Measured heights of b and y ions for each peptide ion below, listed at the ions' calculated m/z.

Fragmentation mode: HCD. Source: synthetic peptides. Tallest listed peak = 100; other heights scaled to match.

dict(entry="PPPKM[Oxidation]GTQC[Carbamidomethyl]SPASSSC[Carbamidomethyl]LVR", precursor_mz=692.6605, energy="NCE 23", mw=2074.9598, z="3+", productMz=np.array([175.119,195.113,427.215,488.748,507.231,532.264,550.747,599.273,612.279,634.334,634.792,678.308,721.366,721.824,808.398,828.861,853.424,879.435,892.908,941.434,951.431,976.488,989.961,1063.520,1100.486,1223.551]), ab=np.array([4,4,2,62,15,9,81,4,4,11,36,19,23,4,40,4,4,15,2,28,4,100,11,17,21,2]), annotation=["y1","b2","b8(2+)","y9(2+)","b9(2+)","y10(2+)","b10(2+)","b11(2+)","y11(2+)","y5","b12(2+)","b13(2+)","y6","b14(2+)","y7","y15(2+)","b8","y8","y16(2+)","y17(2+)","b18(2+)","y9","y18(2+)","y10","b10","y11"])

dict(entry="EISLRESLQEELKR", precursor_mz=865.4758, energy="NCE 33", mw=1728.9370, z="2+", productMz=np.array([175.119,243.134,303.214,330.166,416.298,501.783,545.341,593.309,599.351,644.354,674.383,700.896,728.394,744.412,800.954,802.442,815.426,915.526,928.510,1002.558,1056.568,1131.600,1185.611,1314.654,1427.738,1555.833]), ab=np.array([100,10,6,6,20,1,20,3,8,3,6,6,4,7,62,8,4,8,4,21,6,21,15,23,10,45]), annotation=["y1","b2","y2","b3","y3","y8(2+)","y4","b10(2+)","b5","y10(2+)","y5","y11(2+)","b6","y12(2+)","y13(2+)","y6","b7","y7","b8","y8","b9","y9","b10","b11","b12","b13"])

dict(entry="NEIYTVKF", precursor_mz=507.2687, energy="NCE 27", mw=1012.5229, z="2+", productMz=np.array([166.086,244.093,294.181,329.184,357.177,385.726,393.250,494.297,520.240,621.288,657.361,720.356,770.445,848.451,899.487]), ab=np.array([21,97,44,6,40,2,16,30,3,3,100,1,76,1,7]), annotation=["y1","b2","y2","y5(2+)","b3","y6(2+)","y3","y4","b4","b5","y5","b6","y6","b7","y7"])

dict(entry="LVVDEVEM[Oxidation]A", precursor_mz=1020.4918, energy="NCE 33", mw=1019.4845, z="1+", productMz=np.array([213.160,237.090,312.228,366.133,427.255,465.201,556.298,594.244,655.366,709.271,784.409,808.339,931.444]), ab=np.array([84,65,21,33,40,15,100,2,21,2,13,2,1]), annotation=["b2","y2","b3","y3","b4","y4","b5","y5","b6","y6","b7","y7","b8"])